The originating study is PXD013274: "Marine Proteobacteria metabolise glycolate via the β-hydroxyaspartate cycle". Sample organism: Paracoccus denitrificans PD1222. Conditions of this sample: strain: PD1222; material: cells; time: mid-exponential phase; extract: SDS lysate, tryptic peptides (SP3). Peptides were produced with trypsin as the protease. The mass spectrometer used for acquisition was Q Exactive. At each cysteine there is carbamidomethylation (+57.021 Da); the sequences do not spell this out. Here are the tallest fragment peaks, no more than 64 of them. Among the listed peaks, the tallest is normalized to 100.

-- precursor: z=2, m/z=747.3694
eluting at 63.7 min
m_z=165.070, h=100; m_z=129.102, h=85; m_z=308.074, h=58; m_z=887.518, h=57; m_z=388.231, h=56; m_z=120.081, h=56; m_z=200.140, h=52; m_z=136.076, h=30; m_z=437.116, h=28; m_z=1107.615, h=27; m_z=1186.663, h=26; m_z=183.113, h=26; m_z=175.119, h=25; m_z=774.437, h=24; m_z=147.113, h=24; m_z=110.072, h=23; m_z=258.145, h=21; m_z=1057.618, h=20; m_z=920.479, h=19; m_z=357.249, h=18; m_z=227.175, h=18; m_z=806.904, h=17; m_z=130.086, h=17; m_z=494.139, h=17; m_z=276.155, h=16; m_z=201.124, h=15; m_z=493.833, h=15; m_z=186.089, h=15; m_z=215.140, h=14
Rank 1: M(+15.99)CEGLLANTVIEK (firm, 99%)
Monoisotopic mass: 1492.7266 Da; Precursor mass error: -1.5 ppm; Bond coverage: 7 of 12; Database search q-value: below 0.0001; From protein: Phosphoribosylformylglycinamidine synthase subunit PurS (purS, A1B600); Residues: 61-73; Species: Paracoccus denitrificans; Observed mass: 1492.724 Da
Marked peaks: {"y1": 147.113, "y2": 276.155, "y7": 774.437, "y8": 887.518, "y10": 1057.618, "y11": 1186.663, "b2": 308.074, "b3": 437.116, "b4": 494.139, "y1-H2O": 129.102, "y1-NH3": 130.086, "y2-H2O": 258.145}